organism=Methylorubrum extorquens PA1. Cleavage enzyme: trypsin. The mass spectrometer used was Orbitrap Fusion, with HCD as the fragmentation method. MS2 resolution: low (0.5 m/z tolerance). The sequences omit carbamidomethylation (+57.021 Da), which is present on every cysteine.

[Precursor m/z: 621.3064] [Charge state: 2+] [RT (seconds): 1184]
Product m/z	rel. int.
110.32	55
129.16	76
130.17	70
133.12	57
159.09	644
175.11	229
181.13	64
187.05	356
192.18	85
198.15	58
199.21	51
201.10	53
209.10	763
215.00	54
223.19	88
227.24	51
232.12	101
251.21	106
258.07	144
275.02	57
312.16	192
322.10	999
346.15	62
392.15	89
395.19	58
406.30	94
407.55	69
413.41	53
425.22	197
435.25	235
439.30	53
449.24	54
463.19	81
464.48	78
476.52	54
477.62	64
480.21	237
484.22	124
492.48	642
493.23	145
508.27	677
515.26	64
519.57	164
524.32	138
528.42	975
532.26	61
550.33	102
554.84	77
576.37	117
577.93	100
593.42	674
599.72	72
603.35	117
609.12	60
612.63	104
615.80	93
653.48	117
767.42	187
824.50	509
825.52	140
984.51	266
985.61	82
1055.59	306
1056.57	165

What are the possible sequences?
- SVACGNEVLHR - 99%

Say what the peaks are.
[(159.09, "a2"), (175.11, "y1"), (187.05, "b2"), (258.07, "b3"), (312.16, "y2"), (425.22, "y3"), (524.32, "y4"), (528.42, "y9++"), (577.93, "y10++"), (612.63, "precursor-H2O++"), (653.48, "y5"), (767.42, "y6"), (824.50, "y7"), (825.52, "y7 isotope"), (984.51, "y8"), (985.61, "y8 isotope"), (1055.59, "y9"), (1056.57, "y9 isotope")]

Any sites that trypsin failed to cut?
Count: 0.